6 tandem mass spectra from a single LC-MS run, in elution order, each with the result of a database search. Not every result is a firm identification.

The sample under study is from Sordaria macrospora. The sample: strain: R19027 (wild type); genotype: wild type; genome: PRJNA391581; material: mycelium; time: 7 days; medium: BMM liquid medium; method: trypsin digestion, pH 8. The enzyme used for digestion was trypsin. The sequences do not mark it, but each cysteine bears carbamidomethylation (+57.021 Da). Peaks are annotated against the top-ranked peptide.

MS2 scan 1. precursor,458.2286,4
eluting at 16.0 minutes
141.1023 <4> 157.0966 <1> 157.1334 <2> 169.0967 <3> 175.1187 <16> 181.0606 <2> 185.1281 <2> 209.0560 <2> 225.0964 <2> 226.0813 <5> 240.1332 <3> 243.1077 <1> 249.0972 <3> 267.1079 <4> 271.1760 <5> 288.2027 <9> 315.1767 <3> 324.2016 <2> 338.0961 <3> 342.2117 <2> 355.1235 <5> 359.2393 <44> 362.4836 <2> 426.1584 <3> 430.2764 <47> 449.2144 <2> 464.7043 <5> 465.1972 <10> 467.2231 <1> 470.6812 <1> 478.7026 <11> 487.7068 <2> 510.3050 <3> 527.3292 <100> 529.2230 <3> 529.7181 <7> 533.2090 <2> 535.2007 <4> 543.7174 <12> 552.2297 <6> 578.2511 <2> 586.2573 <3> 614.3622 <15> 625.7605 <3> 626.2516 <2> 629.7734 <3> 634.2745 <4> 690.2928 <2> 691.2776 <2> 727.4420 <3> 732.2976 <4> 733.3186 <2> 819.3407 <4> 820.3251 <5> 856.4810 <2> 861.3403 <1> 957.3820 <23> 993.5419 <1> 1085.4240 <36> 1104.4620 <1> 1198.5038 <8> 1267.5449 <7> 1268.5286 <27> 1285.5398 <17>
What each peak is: 141.1023 internal-PA-CO, 157.1334 internal-AL-CO, 169.0967 internal-PA, 175.1187 y1, 185.1281 internal-AL, 225.0964 b2-H2O, 226.0813 b2-NH3, 240.1332 internal-PAA, 243.1077 b2, 249.0972 internal-HE-H2O, 267.1079 internal-HE, 271.1760 y2-NH3, 288.2027 y2, 342.2117 y3-NH3, 355.1235 b3-NH3, 359.2393 y3, 426.1584 b4-NH3, 430.2764 y4, 467.2231 internal-HELS, 478.7026 b8-H2O(2+), 487.7068 b8(2+), 510.3050 y5-NH3, 527.3292 y5, 533.2090 internal-HEHE, 543.7174 b9-NH3(2+), 552.2297 b9(2+), 614.3622 y6, 690.2928 b6-H2O, 691.2776 b6-NH3, 727.4420 y7, 819.3407 b7-H2O, 820.3251 b7-NH3, 856.4810 y8, 957.3820 b8-NH3, 993.5419 y9
Proposed sequence: QNEAQHEHELSPAALR (confident, 99%)
Precursor mass error: +2.0 ppm | Backbone bonds with an ion: 10 of 15 | From protein: Uncharacterized protein (SMACR_08204, A0A8S8ZES2)

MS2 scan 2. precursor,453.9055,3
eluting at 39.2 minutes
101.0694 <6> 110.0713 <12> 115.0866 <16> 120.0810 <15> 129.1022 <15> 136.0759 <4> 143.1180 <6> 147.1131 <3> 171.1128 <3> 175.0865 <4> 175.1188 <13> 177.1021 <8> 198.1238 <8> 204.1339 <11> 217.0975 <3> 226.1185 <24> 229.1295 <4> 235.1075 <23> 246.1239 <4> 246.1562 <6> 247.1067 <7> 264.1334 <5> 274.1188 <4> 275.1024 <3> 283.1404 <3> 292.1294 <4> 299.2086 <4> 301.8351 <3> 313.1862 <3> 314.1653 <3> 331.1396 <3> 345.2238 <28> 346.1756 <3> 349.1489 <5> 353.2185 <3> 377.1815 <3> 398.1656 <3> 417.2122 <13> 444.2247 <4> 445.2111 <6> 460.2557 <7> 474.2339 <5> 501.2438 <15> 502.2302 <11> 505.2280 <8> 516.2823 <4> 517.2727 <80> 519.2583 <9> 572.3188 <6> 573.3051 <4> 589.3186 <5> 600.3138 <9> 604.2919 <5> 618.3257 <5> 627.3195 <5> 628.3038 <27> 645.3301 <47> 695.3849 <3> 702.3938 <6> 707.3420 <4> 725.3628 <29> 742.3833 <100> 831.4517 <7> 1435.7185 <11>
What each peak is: 101.0694 a1, 136.0759 immonium Y, 143.1180 internal-GI-CO, 171.1128 internal-GI, 175.1188 y1, 198.1238 internal-PQ-CO, 226.1185 internal-PQ, 229.1295 y2-NH3, 246.1562 y2, 264.1334 a2, 274.1188 b2-H2O, 275.1024 b2-NH3, 283.1404 internal-PQG, 292.1294 b2, 314.1653 y6-H2O(2+), 331.1396 b3-H2O, 345.2238 y3, 349.1489 b3, 398.1656 internal-PQGD, 444.2247 b4-H2O, 445.2111 b4-NH3, 460.2557 y4, 501.2438 b5-H2O, 502.2302 b5-NH3, 517.2727 y5, 519.2583 b5, 600.3138 b6-H2O, 618.3257 b6, 627.3195 y6-H2O, 628.3038 y6-NH3, 645.3301 y6, 725.3628 y7-NH3, 742.3833 y7
Proposed sequence: QYGIGVPQGDVAR (confident, 99%)
Precursor mass error: +0.3 ppm | Backbone bonds with an ion: 10 of 12 | From protein: Succinate--CoA ligase [ADP-forming] subunit beta, mitochondrial (SMACR_00014, A0A8S8ZFW9)

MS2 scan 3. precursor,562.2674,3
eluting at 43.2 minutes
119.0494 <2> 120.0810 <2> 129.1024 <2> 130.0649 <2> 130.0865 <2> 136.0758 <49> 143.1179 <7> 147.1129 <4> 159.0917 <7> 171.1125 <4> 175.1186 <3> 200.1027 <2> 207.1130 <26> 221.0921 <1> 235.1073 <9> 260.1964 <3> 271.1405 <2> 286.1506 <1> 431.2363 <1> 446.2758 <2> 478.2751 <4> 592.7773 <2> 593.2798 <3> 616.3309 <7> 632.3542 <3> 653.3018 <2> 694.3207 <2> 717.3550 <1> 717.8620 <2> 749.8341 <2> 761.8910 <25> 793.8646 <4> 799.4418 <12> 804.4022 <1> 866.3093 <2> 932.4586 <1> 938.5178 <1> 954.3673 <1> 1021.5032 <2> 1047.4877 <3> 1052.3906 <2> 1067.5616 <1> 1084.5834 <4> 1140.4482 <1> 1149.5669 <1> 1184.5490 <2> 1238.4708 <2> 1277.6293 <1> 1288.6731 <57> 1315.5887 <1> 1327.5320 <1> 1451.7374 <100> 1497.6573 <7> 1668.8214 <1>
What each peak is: 129.1024 y1-H2O, 130.0865 y1-NH3, 143.1179 a2, 147.1129 y1, 159.0917 immonium W, 171.1125 b2, 260.1964 y2, 446.2758 y3, 592.7773 y9(2+), 632.3542 y4, 804.4022 y6, 932.4586 y7, 1047.4877 y8, 1184.5490 y9, 1315.5887 y10, 1497.6573 y12-NH3
Proposed sequence: VAQAMHDQGDWWIK (probable, 90%)
Precursor mass error: -1.4 ppm | Backbone bonds with an ion: 10 of 13 | From protein: Glutamate dehydrogenase (SMACR_07546, A0A8S9A0U9)

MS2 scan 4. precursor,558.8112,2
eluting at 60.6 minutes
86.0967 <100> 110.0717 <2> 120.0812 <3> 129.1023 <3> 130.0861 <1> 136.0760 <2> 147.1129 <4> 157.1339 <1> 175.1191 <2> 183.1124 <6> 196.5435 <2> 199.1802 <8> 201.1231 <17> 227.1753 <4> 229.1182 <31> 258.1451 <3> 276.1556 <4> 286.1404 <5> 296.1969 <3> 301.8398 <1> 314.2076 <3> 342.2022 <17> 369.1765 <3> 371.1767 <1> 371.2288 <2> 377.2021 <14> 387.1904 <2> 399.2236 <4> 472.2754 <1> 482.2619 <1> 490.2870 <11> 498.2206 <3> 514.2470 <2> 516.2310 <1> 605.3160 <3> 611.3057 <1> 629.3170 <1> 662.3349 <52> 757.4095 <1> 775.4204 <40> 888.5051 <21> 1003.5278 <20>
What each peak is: 86.0967 immonium L/I, 129.1023 y1-H2O, 130.0861 y1-NH3, 147.1129 y1, 201.1231 a2, 229.1182 b2, 258.1451 y2-H2O, 276.1556 y2, 314.2076 a3, 342.2022 b3, 369.1765 internal-EEK-H2O, 371.2288 y3-H2O, 387.1904 internal-EEK, 757.4095 y6-H2O, 775.4204 y6, 888.5051 y7, 1003.5278 y8
Proposed sequence: LDLEEKIEK (likely, 70%); or LDELEKIEK (unlikely, 5%); or anything else (unlikely, 25%)
These differ by one swap of neighbours.

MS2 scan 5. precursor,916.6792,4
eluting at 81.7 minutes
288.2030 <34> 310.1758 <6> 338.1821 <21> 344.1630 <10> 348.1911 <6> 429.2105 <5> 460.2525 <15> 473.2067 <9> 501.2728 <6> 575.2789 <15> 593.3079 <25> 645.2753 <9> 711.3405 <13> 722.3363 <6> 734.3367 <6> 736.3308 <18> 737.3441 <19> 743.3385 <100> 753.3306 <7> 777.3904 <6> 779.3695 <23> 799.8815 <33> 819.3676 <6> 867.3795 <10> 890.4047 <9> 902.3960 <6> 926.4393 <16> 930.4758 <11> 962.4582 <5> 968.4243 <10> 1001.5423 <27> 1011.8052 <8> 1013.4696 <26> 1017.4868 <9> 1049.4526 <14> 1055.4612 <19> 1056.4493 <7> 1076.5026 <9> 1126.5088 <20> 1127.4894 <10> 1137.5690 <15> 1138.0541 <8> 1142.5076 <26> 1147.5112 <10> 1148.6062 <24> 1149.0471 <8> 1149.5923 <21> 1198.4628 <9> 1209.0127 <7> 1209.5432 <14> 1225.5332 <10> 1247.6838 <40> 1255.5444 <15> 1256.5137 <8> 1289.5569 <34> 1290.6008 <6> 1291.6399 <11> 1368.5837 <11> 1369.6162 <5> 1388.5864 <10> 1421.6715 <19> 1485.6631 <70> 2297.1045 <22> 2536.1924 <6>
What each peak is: 310.1758 y2, 501.2728 b10(2+), 593.3079 y4, 753.3306 y5, 867.3795 y6, 968.4243 y7, 1001.5423 b10, 1055.4612 y8, 1126.5088 y9, 1148.6062 b11, 1209.0127 y21(2+), 1247.6838 b12, 1255.5444 y10
Proposed sequence: KVGYNPATVAFVPISGFNGDNM[+15.9949]LEASTNCPWYK (probable, 90%)
Precursor mass error: -8.1 ppm | Backbone bonds with an ion: 11 of 32

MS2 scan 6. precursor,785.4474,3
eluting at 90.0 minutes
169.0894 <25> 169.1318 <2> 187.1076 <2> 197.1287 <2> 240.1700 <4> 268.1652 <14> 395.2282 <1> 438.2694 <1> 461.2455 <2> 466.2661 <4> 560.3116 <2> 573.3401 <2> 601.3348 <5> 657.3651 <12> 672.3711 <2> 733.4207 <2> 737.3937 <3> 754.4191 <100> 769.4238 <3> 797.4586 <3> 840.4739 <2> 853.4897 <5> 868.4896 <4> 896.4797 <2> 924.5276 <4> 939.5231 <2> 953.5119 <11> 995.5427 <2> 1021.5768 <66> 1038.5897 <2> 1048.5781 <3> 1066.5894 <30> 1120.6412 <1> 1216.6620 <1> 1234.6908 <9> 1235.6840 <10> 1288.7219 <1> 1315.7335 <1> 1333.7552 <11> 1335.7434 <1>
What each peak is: 169.1318 internal-PV-CO, 197.1287 internal-PV, 268.1652 internal-PLG, 395.2282 internal-PTPV, 438.2694 a5, 461.2455 y5, 466.2661 b5, 560.3116 y6, 601.3348 internal-PLGYGL, 657.3651 y7, 733.4207 b8, 737.3937 y8-NH3, 754.4191 y8, 853.4897 y9, 868.4896 a9, 896.4797 b9, 924.5276 y10, 953.5119 b10, 1021.5768 y11, 1038.5897 a11, 1048.5781 b11-H2O, 1066.5894 b11, 1120.6412 y12, 1216.6620 b13-H2O, 1234.6908 b13, 1235.6840 b13+i, 1288.7219 y14, 1315.7335 b14-H2O, 1333.7552 b14
Proposed sequence: APTPVPLGYGLPAVPAVPPVGAASR (confident, 99%)
Precursor mass error: +1.9 ppm | Backbone bonds with an ion: 13 of 24 | From protein: Uncharacterized protein (SMACR_08461, A0A8S8ZEN4)